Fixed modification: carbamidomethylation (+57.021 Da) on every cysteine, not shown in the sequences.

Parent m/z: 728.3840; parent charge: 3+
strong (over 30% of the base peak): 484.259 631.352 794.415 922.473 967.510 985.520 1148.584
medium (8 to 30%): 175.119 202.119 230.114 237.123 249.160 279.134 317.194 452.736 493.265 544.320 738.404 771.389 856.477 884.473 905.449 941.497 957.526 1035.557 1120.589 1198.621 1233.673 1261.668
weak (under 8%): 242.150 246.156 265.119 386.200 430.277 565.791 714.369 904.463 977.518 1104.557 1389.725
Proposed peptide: IYQRPFGGQTLDYGKGGVAR
Confidence: about even, 60%
Other possibilities: none found
Observed mass: 2182.130 Da
Peak identities: 175.119 y1 | 246.156 y2 | 922.473 y9 | 1035.557 y10 | 1148.584 b10 | 1261.668 b11 | 904.463 y9-18 | 905.449 y9-17 | 452.736 y9-18^2+ | 565.791 b10-18^2+ | 249.160 a2 | 1120.589 a10 | 1233.673 a11

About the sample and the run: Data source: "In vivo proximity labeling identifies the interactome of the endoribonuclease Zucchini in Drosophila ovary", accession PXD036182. In terms of species, the sample is from Drosophila melanogaster. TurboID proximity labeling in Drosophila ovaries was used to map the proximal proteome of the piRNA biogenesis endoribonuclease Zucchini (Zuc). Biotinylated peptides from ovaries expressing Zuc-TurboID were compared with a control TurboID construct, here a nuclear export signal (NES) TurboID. Experimental condition: material: ovary; genotype: transgenic Zucchini-TurboID; treatment: bait: Zucchini-TurboID; extract: streptavidin-enriched biotinylated peptides. Digested with trypsin. Measured on Orbitrap Eclipse (HCD).